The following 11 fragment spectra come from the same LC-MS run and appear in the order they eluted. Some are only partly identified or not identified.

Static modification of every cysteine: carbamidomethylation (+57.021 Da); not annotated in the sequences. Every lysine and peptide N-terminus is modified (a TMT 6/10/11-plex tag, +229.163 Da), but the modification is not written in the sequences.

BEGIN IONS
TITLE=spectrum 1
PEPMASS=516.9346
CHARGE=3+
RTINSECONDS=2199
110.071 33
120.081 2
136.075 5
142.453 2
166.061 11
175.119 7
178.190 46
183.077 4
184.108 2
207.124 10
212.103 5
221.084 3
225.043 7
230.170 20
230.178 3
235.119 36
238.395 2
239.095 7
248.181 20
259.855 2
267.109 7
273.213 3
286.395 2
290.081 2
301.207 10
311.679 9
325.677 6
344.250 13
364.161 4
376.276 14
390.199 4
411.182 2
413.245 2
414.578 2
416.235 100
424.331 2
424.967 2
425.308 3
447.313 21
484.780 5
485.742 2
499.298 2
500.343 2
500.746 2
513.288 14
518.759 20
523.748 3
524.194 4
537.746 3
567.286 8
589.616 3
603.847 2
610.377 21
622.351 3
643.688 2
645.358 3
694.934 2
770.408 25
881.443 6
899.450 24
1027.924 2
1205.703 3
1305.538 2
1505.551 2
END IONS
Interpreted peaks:
376.276: y1
447.313: y2
610.377: y3
770.408: y4
899.450: y5
518.759: y6++
567.286: y7++
301.207: b1
416.235: b2
513.288: b3
325.677: b4++
390.199: b5++
881.443: y5-H2O
273.213: a1
207.124: internal PH-CO
235.119: internal PH
267.109: internal HE
290.081: internal EC
364.161: internal PHE
524.194: internal PHEC
110.071: imm H
136.075: imm Y
230.170: intact tag
Call: ADPHECYAK - 99%
Order taken from the database: none

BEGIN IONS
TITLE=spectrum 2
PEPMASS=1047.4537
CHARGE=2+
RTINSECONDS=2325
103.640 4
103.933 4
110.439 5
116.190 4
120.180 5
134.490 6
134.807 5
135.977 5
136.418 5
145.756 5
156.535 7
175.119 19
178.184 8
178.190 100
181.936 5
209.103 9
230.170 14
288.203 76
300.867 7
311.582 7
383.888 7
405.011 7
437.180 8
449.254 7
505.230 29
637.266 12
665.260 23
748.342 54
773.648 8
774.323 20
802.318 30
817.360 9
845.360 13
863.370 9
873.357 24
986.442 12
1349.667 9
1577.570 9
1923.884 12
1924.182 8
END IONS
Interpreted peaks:
175.119: y1
288.203: y2
748.342: y6
863.370: y7
505.230: b2
665.260: b3
802.318: b4
873.357: b5
986.442: b6
845.360: y7-H2O
637.266: a3
774.323: a4
209.103: internal HA
230.170: intact tag
Call: CDCHALGSTN(deam)GQCDIR - 90%
Order taken from the database: C1-D2, G7-T9, G11-D14

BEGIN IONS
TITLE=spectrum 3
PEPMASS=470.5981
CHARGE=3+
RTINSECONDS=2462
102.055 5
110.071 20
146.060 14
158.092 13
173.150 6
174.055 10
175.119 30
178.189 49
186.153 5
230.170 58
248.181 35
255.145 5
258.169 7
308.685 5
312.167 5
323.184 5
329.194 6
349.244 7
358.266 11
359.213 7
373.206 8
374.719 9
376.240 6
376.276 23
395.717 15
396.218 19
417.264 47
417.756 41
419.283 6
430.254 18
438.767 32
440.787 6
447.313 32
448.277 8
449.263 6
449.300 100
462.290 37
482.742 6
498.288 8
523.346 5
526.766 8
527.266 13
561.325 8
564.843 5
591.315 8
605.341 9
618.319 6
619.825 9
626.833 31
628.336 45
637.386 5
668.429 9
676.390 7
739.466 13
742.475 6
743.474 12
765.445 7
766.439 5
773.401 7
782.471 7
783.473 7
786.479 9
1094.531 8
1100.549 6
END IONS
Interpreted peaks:
376.276: y1
447.313: y2
637.386: y3
359.213: b1
773.401: b4
358.266: y1-H2O
498.288: b2-NH3
102.055: imm E
230.170: intact tag
Call: EREEW(kyn)AK - 40%

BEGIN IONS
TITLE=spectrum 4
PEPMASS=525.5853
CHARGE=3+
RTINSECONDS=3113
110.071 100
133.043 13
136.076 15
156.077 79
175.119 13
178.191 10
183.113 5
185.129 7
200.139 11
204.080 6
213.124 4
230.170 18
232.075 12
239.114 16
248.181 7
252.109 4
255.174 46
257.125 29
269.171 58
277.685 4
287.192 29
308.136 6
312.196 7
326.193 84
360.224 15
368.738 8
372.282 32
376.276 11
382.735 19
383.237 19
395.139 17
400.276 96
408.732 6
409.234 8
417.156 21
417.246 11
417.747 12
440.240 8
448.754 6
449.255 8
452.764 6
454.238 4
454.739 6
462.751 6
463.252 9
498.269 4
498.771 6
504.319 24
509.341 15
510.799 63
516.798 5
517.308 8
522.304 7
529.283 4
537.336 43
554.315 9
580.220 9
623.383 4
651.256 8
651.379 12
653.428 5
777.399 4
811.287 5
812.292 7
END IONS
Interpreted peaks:
156.077: y1
257.125: y2
417.156: y3
580.220: y4
651.256: y5
811.287: y6
287.192: b1
400.276: b2
537.336: b3
269.171: b3++
651.379: b4
326.193: b4++
382.735: b5++
462.751: b6++
498.269: b7++
239.114: y2-H2O
454.238: b6-NH3++
372.282: a2
509.341: a3
623.383: a4
204.080: internal CA-CO
232.075: internal CA
252.109: internal HN
395.139: internal CAY
110.071: imm H
133.043: imm C(cam)
136.076: imm Y
230.170: intact tag
Call: GLHNLCAYCTH - 99%
Order taken from the database: none

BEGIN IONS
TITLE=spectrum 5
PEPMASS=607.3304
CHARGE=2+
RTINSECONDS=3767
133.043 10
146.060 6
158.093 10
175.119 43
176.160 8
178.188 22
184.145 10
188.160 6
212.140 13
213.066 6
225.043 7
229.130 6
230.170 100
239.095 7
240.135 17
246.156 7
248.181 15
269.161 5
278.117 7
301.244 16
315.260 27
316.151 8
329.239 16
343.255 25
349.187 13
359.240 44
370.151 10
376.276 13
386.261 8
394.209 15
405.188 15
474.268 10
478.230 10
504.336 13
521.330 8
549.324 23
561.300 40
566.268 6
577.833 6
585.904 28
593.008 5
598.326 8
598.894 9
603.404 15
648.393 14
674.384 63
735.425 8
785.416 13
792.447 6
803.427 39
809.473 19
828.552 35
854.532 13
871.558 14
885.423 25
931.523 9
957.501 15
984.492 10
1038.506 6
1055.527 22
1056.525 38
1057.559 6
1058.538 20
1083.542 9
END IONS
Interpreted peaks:
175.119: y1
566.268: y5
885.423: y8
329.239: b1
386.261: b2
549.324: b3
648.393: b4
735.425: b5
792.447: b6
158.093: y1-NH3
405.188: y3-NH3
301.244: a1
521.330: a3
598.326: precursor-H2O++
230.170: intact tag
Call: VGYVSGW(kyn)GR - 90%
Order taken from the database: W7-G8

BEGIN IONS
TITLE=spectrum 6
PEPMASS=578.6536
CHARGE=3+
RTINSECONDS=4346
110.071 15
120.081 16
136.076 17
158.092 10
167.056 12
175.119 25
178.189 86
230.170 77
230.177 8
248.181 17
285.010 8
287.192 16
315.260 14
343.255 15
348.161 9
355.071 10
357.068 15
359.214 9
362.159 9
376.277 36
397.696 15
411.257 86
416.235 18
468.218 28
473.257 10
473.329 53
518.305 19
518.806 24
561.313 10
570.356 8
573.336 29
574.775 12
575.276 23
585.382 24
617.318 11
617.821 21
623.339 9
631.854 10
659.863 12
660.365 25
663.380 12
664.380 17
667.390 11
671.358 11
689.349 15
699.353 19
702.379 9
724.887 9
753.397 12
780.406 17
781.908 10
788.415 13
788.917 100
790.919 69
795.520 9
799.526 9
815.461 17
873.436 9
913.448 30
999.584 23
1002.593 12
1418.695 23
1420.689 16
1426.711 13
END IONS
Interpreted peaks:
376.277: y1
473.329: y2
799.526: y5
518.305: y7++
659.863: y10++
287.192: b1
416.235: b2
473.257: b3
699.353: b5
780.406: b6-H2O
671.358: a5
230.170: intact tag
518.806: y7++ 13C
Call: GEGPEVDVNLPK + a sodium ion in place of a proton (+21.982 Da) (site open) - 90%

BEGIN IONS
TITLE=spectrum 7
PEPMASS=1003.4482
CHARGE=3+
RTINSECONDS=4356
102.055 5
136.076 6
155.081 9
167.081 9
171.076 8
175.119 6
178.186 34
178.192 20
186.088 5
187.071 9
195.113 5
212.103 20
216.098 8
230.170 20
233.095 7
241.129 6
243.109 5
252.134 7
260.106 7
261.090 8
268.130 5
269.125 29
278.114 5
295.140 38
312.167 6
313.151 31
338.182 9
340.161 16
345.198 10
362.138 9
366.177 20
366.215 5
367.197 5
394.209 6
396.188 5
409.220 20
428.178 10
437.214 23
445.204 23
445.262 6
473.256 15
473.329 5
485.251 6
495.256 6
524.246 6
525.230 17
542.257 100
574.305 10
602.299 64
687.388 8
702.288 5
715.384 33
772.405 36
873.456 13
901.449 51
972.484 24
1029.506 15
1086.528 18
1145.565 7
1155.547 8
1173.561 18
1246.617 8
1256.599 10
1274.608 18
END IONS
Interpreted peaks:
445.204: y5
542.257: y6
702.288: y7
345.198: b1
473.256: b3
602.299: b4
715.384: b5
772.405: b6
901.449: b7
972.484: b8
1029.506: b9
1086.528: b10
1173.561: b11
1274.608: b12
428.178: y5-NH3
524.246: y6-H2O
525.230: y6-NH3
1155.547: b11-H2O
1256.599: b12-H2O
445.262: a3
574.305: a4
687.388: a5
873.456: a7
1145.565: a11
1246.617: a12
155.081: internal PG
186.088: internal NA
187.071: internal GE
195.113: internal PP
212.103: internal PN
216.098: internal NT
233.095: internal TM
243.109: internal GNA
252.134: internal PPG
260.106: internal MQ
261.090: internal ME
269.125: internal PGN
295.140: internal TPN-H2O
313.151: internal TPN
340.161: internal PGNA
362.138: internal TME
366.177: internal PPGN
437.214: internal PPGNA
102.055: imm E
230.170: intact tag
Call: DGAELGEAGGSTPNTVTMEMQCPPGNAS picked at isotope +1 - 98%
Order taken from the database: G2-A3, P13-Q21, P24-S28

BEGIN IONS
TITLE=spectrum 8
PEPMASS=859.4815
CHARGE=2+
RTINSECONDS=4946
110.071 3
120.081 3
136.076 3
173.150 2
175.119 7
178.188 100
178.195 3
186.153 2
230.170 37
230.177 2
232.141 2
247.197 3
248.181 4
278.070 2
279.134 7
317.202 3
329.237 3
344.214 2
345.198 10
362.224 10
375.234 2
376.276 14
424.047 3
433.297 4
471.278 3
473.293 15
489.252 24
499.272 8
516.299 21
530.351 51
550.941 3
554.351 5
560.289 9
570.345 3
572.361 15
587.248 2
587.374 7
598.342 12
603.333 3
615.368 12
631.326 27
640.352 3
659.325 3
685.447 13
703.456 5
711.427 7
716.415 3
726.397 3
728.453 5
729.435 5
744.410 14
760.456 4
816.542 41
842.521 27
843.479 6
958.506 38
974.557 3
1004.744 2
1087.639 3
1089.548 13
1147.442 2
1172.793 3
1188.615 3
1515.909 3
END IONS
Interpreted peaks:
376.276: y1
433.297: y2
530.351: y3
760.456: y5
974.557: y7
1087.639: y8
317.202: b1
489.252: b3
560.289: b4
631.326: b5
744.410: b6
843.479: b7
958.506: b8
1089.548: b9
1188.615: b10
726.397: b6-H2O
603.333: a5
716.415: a6
230.170: intact tag
Call: SGDAAIVDMVPGK - 99%
Order taken from the database: G2-D3

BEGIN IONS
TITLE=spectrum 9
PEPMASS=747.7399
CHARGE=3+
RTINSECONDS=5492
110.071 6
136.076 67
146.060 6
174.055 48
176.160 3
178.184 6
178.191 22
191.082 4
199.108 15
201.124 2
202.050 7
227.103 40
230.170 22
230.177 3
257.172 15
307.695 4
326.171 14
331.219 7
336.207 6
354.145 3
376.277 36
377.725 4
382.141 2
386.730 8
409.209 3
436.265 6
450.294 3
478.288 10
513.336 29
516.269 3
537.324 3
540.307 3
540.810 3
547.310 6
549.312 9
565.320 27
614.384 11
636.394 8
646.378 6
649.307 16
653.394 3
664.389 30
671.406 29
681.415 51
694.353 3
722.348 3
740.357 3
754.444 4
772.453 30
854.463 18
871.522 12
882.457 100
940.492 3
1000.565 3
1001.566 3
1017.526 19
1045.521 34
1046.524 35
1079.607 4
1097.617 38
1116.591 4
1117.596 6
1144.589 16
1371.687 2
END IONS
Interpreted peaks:
376.277: y1
513.336: y2
257.172: y2++
614.384: y3
307.695: y3++
671.406: y4
336.207: y4++
772.453: y5
386.730: y5++
871.522: y6
436.265: y6++
1000.565: y7
1097.617: y8
549.312: y8++
331.219: b1
478.288: b2
565.320: b3
664.389: b4
882.457: b5
1045.521: b6
1144.589: b7
653.394: y4-H2O
754.444: y5-H2O
377.725: y5-H2O++
1079.607: y8-H2O
540.307: y8-H2O++
547.310: b3-H2O
646.378: b4-H2O
450.294: a2
537.324: a3
636.394: a4
854.463: a5
1017.526: a6
1116.591: a7
199.108: internal PE-CO
201.124: internal VT
227.103: internal PE
326.171: internal VPE
354.145: internal W(diox)Y-CO
382.141: internal W(diox)Y
110.071: imm H
136.076: imm Y
230.170: intact tag
540.810: y8-H2O++ 13C
1001.566: y7 13C
1046.524: b6 13C
Call: TFSVW(diox)YVPEVTGTHK - 90%
Order taken from the database: none

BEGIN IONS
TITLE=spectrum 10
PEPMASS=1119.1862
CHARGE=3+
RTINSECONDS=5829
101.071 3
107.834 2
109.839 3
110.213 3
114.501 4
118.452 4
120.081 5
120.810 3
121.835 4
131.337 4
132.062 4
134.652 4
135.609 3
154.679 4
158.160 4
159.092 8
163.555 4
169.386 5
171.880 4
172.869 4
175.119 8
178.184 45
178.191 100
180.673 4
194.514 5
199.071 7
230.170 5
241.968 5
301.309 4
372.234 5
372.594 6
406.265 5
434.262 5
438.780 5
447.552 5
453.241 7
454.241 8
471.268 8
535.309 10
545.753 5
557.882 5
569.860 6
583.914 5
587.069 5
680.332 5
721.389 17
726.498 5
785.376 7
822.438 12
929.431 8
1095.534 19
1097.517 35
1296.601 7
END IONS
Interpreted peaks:
175.119: y1
471.268: y4
785.376: y7
929.431: y9
1097.517: y11
434.262: b2
535.309: b3
721.389: b4
822.438: b5
1095.534: b8
454.241: y4-NH3
406.265: a2
101.071: imm Q
120.081: imm F
159.092: imm W
230.170: intact tag
Call: GFTWTTGDQDTAFTNWAQPASGGPCPAQR picked at isotope +1 - 85%
Order taken from the database: G1-F2, T6-D8, Q9-Q18, P19-A20, S21-G22, G23-C25, P26-Q28

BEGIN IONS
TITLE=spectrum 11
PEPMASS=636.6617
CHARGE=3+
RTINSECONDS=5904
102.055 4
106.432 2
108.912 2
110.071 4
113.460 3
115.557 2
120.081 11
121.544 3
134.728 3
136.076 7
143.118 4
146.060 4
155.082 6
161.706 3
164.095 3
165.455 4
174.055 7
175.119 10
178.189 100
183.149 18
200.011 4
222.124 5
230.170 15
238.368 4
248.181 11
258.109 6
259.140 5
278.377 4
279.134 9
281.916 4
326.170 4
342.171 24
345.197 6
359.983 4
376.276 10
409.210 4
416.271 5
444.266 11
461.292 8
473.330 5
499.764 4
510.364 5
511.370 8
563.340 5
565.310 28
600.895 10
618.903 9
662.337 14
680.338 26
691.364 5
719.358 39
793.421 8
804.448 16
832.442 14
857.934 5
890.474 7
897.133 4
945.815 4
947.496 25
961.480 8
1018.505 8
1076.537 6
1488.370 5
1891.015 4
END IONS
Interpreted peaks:
175.119: y1
565.310: y5
680.338: y6
793.421: y7
890.474: y8
947.496: y9
1076.537: y10
345.197: b1
444.266: b2
662.337: b3
719.358: b4
832.442: b5
961.480: b6
1018.505: b7
259.140: y2-NH3
416.271: a2
691.364: a4
804.448: a5
258.109: internal DAA
326.170: internal PID
102.055: imm E
120.081: imm F
230.170: intact tag
Call: DVW(diox)GIEGPIDAAFTR - 90%
Order taken from the database: A11-T14

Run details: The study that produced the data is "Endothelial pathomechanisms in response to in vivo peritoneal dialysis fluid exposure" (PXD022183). Taxonomy: Homo sapiens. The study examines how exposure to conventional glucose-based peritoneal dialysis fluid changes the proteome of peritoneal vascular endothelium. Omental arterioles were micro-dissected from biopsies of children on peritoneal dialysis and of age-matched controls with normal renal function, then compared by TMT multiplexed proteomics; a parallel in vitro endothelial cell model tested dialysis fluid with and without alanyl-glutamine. Micro-dissected arteriolar rings lysed in urea/thiourea/CHAPS buffer, FASP tryptic digestion, TMT 10-plex labelling, pooled, high-pH reverse-phase offline fractionation, low-pH nano-LC-MS/MS with data-dependent top-15 HCD on Orbitrap. Protease used: trypsin. The fragmentation method was HCD, and the measurements were made on Q Exactive.